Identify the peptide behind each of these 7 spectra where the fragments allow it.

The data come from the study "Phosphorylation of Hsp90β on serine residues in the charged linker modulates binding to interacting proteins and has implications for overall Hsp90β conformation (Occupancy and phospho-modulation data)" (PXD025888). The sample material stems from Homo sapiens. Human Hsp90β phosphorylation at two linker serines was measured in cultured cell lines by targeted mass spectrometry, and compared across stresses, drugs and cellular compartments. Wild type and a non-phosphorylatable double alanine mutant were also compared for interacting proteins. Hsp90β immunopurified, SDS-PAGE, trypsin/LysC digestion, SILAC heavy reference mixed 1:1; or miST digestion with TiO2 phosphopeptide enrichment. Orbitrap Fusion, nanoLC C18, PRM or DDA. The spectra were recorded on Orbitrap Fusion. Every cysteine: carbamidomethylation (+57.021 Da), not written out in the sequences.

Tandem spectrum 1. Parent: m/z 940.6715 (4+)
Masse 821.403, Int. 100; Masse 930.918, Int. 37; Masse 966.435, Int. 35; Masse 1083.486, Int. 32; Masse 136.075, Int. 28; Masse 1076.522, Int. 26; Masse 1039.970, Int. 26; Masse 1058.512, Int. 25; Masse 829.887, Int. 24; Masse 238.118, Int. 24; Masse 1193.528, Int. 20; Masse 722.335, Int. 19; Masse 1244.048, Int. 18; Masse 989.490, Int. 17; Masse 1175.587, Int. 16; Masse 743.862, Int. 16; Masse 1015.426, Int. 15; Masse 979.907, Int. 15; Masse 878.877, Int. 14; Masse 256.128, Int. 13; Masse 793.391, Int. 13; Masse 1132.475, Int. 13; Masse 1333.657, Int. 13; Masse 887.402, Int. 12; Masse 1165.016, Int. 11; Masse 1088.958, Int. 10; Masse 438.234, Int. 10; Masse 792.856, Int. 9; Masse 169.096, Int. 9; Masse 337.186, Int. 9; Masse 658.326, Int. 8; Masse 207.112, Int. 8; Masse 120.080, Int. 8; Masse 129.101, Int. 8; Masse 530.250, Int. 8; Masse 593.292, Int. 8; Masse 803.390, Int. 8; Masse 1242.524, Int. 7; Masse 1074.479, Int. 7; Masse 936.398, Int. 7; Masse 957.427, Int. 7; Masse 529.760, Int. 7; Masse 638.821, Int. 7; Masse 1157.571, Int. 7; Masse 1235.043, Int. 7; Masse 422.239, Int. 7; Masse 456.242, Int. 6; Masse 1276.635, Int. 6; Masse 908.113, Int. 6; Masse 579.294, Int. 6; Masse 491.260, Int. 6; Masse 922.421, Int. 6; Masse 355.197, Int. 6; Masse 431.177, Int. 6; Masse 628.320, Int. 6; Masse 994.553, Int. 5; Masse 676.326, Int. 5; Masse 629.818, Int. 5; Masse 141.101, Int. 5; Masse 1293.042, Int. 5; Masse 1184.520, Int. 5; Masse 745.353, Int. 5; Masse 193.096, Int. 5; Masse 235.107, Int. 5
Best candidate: KYSDVEVPASVTGYSFASDGDSGTCSPLRHS[Phospho]FQK
Assignment confidence: good
Runners-up: KYSDVEVPASVTGYSFASDGDSGTCS[Phospho]PLRHSFQK (speculative)
These differ only in where the modification sits.
Formula: C159H240N43O59PS
Share of listed intensity explained: 90%
Organism: Homo sapiens
What each peak is for the leading candidate: 120.080 -> F immonium; 129.101 -> y1-H2O; 136.075 -> Y immonium; 141.101 -> int. PA-CO; 169.096 -> int. PA; 207.112 -> int. SF-CO; 235.107 -> int. SF; 238.118 -> int. PAS-H2O; 256.128 -> int. PAS; 355.197 -> int. VPAS; 422.239 -> y3; 431.177 -> int. SDVE; 456.242 -> int. PASVT; 491.260 -> y4-H3PO4; 529.760 -> b10-H2O^2; 530.250 -> b10-NH3^2; 579.294 -> b11-H2O^2; 593.292 -> b5; 628.320 -> y5-H3PO4; 629.818 -> b12-H2O^2; 638.821 -> b12^2; 658.326 -> b13-H2O^2; 722.335 -> b6; 743.862 -> y13-H3PO4^2; 792.856 -> y13^2; 803.390 -> b7-H2O; 821.403 -> b7; 829.887 -> y15-H3PO4^2; 878.877 -> y15^2; 887.402 -> y16-H3PO4^2; 930.918 -> y17-H3PO4^2; 936.398 -> y16^2; 966.435 -> y18-H3PO4^2; 979.907 -> y17^2; 989.490 -> b9; 994.553 -> y8-H3PO4; 1015.426 -> y18^2; 1039.970 -> y19-H3PO4^2; 1058.512 -> b10-H2O; 1076.522 -> b10; 1083.486 -> y20-H3PO4^2; 1088.958 -> y19^2; 1132.475 -> y20^2; 1157.571 -> b11-H2O; 1165.016 -> y21-H3PO4^2; 1175.587 -> b11; 1193.528 -> y22-H3PO4^2; 1242.524 -> y22^2; 1244.048 -> y23-H3PO4^2; 1276.635 -> b12; 1293.042 -> y23^2; 1333.657 -> b13

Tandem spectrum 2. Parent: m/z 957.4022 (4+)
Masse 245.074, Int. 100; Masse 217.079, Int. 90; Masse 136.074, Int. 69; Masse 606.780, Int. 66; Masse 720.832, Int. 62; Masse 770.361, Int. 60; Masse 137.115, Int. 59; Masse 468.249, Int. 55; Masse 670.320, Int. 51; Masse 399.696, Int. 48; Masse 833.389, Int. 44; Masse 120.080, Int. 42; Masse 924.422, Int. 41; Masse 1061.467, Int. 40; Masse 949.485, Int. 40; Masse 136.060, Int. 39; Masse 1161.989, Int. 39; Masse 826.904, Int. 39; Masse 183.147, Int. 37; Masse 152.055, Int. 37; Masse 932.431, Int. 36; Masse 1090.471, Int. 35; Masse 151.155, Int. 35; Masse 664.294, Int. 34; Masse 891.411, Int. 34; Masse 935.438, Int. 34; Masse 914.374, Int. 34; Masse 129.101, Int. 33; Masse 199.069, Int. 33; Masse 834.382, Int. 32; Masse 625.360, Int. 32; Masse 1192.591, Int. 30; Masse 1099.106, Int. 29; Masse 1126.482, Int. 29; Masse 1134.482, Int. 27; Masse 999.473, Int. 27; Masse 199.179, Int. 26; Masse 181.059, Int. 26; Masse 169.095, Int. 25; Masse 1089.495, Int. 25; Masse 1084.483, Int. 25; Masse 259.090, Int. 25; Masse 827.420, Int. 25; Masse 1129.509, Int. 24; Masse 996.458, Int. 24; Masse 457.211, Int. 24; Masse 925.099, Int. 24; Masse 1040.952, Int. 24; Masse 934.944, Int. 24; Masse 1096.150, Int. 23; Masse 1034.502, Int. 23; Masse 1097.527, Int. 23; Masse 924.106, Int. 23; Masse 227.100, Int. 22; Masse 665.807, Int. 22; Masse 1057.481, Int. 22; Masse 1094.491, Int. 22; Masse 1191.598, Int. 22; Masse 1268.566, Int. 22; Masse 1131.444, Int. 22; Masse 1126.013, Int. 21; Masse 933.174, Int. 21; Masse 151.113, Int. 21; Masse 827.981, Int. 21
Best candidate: unidentified

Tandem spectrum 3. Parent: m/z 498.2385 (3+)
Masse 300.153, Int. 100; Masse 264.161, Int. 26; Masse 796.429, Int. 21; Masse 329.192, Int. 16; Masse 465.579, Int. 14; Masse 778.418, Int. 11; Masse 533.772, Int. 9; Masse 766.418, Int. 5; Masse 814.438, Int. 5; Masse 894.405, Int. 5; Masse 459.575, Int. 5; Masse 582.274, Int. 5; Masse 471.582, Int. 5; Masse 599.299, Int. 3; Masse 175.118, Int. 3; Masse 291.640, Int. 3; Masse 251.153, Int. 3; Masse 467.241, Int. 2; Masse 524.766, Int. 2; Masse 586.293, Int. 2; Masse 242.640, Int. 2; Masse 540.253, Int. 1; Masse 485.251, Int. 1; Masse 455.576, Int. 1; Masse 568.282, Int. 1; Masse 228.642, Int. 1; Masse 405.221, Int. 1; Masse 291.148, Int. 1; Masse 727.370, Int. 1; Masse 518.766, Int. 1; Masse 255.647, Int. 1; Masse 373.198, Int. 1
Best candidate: RRGNDPLTSS[Phospho]PGR
Assignment confidence: good
Runners-up: RRGNDPLTS[Phospho]SPGR (speculative)
These differ only in where the modification sits.
Formula: C56H98N23O23P
Share of listed intensity explained: 72%
Organism: Homo sapiens
What each peak is for the leading candidate: 175.118 -> y1; 242.640 -> b4^2; 291.148 -> b5-H2O^2; 291.640 -> b5-NH3^2; 300.153 -> b5^2; 329.192 -> y3; 405.221 -> b7^2; 465.579 -> p-H3PO4^3; 467.241 -> b4-NH3; 533.772 -> b10-H3PO4^2; 582.274 -> b5-NH3; 586.293 -> y6-H3PO4; 599.299 -> b5; 796.429 -> y8-H3PO4; 894.405 -> y8

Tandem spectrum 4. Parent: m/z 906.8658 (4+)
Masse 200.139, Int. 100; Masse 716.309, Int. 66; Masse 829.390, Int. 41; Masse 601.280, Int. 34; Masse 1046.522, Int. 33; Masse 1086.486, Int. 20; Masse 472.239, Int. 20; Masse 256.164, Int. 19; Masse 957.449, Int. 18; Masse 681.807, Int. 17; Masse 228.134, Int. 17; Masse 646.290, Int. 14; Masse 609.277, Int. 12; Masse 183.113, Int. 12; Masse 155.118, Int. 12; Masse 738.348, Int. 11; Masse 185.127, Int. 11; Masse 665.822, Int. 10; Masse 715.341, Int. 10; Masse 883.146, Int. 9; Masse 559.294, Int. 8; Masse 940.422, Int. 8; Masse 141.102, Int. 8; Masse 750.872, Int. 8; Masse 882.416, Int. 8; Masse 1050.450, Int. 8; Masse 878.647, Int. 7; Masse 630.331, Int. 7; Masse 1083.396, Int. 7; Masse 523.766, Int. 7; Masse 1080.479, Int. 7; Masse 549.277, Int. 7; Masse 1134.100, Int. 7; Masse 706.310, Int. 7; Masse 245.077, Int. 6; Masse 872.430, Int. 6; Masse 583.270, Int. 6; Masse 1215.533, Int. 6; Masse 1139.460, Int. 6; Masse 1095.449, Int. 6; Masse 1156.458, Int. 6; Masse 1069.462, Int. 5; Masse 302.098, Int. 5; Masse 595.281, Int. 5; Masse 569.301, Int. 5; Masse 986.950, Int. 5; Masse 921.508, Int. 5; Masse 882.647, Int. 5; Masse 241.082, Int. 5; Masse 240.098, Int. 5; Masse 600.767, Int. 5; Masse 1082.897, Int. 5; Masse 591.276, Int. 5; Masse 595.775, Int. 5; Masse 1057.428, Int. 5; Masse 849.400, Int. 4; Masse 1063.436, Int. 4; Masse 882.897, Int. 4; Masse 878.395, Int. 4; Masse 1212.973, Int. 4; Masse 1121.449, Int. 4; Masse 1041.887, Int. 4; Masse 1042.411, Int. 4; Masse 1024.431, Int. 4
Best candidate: no reliable match

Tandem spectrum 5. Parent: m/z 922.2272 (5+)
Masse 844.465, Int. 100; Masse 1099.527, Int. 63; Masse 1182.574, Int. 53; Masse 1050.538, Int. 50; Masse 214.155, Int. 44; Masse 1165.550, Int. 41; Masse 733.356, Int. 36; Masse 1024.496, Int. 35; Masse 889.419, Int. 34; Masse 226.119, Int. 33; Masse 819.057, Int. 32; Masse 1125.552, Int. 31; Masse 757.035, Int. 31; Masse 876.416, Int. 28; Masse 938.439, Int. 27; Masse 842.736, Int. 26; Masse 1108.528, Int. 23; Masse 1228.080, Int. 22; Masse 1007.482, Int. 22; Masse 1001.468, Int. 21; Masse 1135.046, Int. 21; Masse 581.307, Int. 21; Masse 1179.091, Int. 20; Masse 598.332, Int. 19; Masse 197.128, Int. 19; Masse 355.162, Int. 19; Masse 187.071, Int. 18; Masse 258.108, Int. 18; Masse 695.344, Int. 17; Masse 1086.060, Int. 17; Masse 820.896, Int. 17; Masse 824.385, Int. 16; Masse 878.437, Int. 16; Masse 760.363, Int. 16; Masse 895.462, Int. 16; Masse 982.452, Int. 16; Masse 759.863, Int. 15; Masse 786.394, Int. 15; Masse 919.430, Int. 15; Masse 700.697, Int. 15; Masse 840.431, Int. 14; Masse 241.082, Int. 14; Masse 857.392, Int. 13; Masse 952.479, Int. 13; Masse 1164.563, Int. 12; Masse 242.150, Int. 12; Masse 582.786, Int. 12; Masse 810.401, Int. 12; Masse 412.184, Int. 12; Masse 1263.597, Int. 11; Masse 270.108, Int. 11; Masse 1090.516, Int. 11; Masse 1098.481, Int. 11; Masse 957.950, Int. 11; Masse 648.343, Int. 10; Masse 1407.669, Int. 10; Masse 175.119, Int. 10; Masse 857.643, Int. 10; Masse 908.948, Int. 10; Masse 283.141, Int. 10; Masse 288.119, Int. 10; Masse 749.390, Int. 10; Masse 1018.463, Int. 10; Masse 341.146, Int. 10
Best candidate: QIAERPAEETGPQEEEGETAGEAPVSHHAATERTS[Phospho]PVSLWSR
Assignment confidence: good
Runners-up: QIAERPAEETGPQEEEGETAGEAPVSHHAATERT[Phospho]SPVSLWSR (speculative)
These differ only in where the modification sits.
Formula: C190H297N58O74P
Share of listed intensity explained: 89%
Organism: Homo sapiens
What each peak is for the leading candidate: 175.119 -> y1; 187.071 -> int. EG; 197.128 -> int. PV; 214.155 -> a2; 226.119 -> int. PQ; 242.150 -> b2; 258.108 -> int. QE; 270.108 -> int. ETG-H2O; 283.141 -> int. GPQ; 288.119 -> int. ETG; 355.162 -> int. PQE; 412.184 -> int. GPQE; 581.307 -> b5-NH3; 582.786 -> b11-H2O^2; 598.332 -> b5; 648.343 -> y5; 695.344 -> b13-H2O^2; 733.356 -> y19^3; 749.390 -> b7-NH3; 757.035 -> y20^3; 759.863 -> b14-H2O^2; 760.363 -> b14-H2O^2 13C; 819.057 -> y22^3; 820.896 -> y14^2; 824.385 -> b15-H2O^2; 840.431 -> y15-H3PO4^2; 842.736 -> y23^3; 844.465 -> y7; 876.416 -> y24^3; 878.437 -> b8-NH3; 889.419 -> y15^2; 895.462 -> b8; 919.430 -> y25^3; 938.439 -> y26^3; 952.479 -> y17-H3PO4^2; 957.950 -> y16^2; 1001.468 -> y17^2; 1007.482 -> b9-NH3; 1024.496 -> b9; 1050.538 -> y19-H3PO4^2; 1086.060 -> y20-H3PO4^2; 1090.516 -> y19-H2O^2; 1099.527 -> y19^2; 1108.528 -> b10-NH3; 1125.552 -> b10; 1135.046 -> y20^2; 1164.563 -> b11-H2O; 1165.550 -> b11-NH3; 1179.091 -> y22-H3PO4^2; 1182.574 -> b11; 1228.080 -> y22^2; 1263.597 -> y23^2

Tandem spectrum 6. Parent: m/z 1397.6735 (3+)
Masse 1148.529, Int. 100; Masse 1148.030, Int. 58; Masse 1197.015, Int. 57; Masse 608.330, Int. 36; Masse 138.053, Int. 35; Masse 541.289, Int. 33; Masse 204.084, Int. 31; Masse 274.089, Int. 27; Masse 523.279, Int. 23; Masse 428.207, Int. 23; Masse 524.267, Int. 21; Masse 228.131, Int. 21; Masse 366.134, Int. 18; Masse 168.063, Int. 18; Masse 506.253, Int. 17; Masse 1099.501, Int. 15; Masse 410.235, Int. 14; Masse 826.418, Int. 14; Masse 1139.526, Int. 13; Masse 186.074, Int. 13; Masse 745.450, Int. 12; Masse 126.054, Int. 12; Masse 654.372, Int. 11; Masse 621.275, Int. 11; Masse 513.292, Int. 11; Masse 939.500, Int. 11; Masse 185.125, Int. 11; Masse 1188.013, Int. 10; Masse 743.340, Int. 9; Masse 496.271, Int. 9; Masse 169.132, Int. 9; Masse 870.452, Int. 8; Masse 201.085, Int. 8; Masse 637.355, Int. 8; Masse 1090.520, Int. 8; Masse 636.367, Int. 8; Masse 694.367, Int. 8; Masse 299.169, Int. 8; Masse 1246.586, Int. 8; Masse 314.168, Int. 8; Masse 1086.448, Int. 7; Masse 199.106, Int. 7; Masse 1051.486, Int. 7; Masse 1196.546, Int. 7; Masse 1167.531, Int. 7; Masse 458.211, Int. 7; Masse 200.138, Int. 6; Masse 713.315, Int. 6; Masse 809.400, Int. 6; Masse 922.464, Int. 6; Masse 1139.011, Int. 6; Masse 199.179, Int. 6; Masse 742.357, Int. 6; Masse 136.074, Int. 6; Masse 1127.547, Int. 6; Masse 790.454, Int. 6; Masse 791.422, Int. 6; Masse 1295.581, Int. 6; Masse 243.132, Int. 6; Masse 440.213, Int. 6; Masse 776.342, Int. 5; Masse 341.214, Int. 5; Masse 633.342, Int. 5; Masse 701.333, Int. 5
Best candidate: unknown

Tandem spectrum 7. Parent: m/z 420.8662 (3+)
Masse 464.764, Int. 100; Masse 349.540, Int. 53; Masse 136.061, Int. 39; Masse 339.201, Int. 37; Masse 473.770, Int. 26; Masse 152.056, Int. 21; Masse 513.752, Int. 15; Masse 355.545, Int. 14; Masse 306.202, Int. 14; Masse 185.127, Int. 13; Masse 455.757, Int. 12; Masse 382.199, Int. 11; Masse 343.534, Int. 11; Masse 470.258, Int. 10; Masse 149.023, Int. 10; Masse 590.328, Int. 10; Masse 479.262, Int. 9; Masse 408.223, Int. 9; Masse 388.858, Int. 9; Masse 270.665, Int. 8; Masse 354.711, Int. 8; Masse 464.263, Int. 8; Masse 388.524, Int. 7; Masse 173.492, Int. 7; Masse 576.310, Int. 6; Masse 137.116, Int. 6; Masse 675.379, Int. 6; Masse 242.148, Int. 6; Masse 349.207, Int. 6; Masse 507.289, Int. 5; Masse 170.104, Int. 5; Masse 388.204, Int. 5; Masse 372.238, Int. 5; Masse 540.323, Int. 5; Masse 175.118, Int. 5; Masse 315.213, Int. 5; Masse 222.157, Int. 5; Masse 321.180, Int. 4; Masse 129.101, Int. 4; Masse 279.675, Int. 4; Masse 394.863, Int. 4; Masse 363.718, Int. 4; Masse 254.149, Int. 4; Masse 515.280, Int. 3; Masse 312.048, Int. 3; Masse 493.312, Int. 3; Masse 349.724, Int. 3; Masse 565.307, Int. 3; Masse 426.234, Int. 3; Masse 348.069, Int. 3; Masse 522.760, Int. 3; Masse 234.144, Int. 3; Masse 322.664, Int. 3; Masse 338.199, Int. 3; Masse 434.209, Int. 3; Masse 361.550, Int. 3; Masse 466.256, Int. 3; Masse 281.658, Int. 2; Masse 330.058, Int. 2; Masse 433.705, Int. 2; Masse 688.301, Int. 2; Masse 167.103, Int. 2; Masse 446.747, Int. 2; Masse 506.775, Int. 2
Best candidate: K[Label:13C(6)15N(2)]SR[Label:13C(6)15N(4)]VS[Phospho]VS[Phospho]PGR[Label:13C(6)15N(4)]
Assignment confidence: tentative
Runners-up: K[Label:13C(6)15N(2)]S[Phospho]R[Label:13C(6)15N(4)]VSVS[Phospho]PGR[Label:13C(6)15N(4)] (tentative)
These differ only in where the modification sits.
Organism: Homo sapiens
What each peak is for the leading candidate: 170.104 -> y3^2; 185.127 -> y1; 242.148 -> y2; 254.149 -> y5-H3PO4^2; 279.675 -> b5-H3PO4^2; 339.201 -> y3; 372.238 -> b3-H2O; 388.204 -> p-H3PO4^3; 408.223 -> y4-H3PO4; 507.289 -> y5-H3PO4; 513.752 -> y9-H3PO4^2